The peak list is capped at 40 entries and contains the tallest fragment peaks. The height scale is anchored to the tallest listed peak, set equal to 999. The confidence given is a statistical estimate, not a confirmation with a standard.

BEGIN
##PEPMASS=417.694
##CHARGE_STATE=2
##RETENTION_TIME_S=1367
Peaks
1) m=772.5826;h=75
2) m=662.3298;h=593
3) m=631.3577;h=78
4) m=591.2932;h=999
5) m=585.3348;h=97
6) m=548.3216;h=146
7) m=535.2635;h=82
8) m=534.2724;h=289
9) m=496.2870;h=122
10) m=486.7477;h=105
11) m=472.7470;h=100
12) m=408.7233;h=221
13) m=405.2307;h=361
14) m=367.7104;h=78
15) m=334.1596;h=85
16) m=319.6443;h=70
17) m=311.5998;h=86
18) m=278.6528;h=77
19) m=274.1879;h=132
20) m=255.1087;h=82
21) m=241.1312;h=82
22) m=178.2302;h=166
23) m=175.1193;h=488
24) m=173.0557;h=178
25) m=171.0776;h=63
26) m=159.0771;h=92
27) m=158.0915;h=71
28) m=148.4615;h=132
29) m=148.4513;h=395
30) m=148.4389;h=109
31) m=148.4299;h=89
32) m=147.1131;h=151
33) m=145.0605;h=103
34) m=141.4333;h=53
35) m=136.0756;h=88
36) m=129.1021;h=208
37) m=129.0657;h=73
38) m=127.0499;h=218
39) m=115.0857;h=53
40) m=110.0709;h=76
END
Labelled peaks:
- y1 +R, 175.1193
- y2 +V, 274.1879
- y3 +M, 405.2307
- y4 +E, 534.2724
- y5 +G, 591.2932
- y6 +A, 662.3298
- b2 +GD, 173.0557
- y1-NH3, 158.0915
- a2, 145.0605
- AG internal, 129.0657
Interpretation: GDAGEMVR
Est. probability: 99%
PTMs: none
Molecular formula: C32H55N11O13S
Calculated mass: 833.3702 Da
Matched intensity: 49%
Bonds covered: 6 of 7
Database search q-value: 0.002
Peptide ends: one end was not made by the enzyme

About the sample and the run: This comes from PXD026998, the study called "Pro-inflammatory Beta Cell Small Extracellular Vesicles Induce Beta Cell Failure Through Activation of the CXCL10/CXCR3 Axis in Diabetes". Source species: Mus musculus. Conditions of this sample: strain: MIN6; material: small extracellular vesicles from beta cells. The proteins had been digested by trypsin. The spectra come from Orbitrap Fusion Lumos, and fragmentation was by HCD.